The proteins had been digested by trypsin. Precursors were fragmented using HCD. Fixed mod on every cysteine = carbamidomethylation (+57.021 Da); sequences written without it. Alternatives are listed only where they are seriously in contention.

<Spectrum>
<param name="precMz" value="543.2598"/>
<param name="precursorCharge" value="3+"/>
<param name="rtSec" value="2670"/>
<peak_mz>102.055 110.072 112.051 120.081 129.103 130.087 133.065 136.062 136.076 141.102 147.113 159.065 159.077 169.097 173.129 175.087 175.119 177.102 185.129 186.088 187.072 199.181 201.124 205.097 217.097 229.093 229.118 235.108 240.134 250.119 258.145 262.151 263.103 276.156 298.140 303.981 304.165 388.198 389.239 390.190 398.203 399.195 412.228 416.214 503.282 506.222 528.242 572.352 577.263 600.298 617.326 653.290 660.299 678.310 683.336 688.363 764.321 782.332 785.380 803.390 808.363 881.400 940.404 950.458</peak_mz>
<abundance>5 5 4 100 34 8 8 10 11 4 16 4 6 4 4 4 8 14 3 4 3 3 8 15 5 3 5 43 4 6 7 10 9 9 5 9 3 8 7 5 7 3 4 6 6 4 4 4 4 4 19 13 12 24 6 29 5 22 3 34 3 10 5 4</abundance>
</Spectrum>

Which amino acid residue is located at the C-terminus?
K (lysine).

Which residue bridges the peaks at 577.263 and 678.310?
The gap is 101.047, which matches threonine (T), residue mass 101.048.

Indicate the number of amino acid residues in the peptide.
Its length is 14 residues.

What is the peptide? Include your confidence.
DFKEGTFDANNLEK
Reliability: high
Competing matches: none close

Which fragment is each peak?
147.113 is y1, 276.156 is y2, 389.239 is y3, 503.282 is y4, 617.326 is y5, 688.363 is y6, 803.390 is y7, 950.458 is y8, 683.336 is y12 2+, 263.103 is b2, 577.263 is b5, 678.310 is b6, 940.404 is b8, 506.222 is b9 2+, 129.103 is y1-H2O, 130.087 is y1-NH3, 258.145 is y2-H2O, 600.298 is y5-NH3, 785.380 is y7-H2O, 660.299 is b6-H2O, 235.108 is a2, 159.077 is int GT, 186.088 is int AN, 187.072 is int EG, 229.093 is int NN, 416.214 is int KEGT, 102.055 is imm. E, 120.081 is imm. F

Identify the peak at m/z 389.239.
m/z 389.239 corresponds to y3, i.e. the last 3 residues (LEK), charge 1+.

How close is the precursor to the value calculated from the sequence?
With a calculated m/z of 543.2581, the error comes to +3.1 ppm.

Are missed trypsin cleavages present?
1 in total, after K3.

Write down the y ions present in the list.
y1, y2, y3, y4, y5, y6, y7, y8 and y12.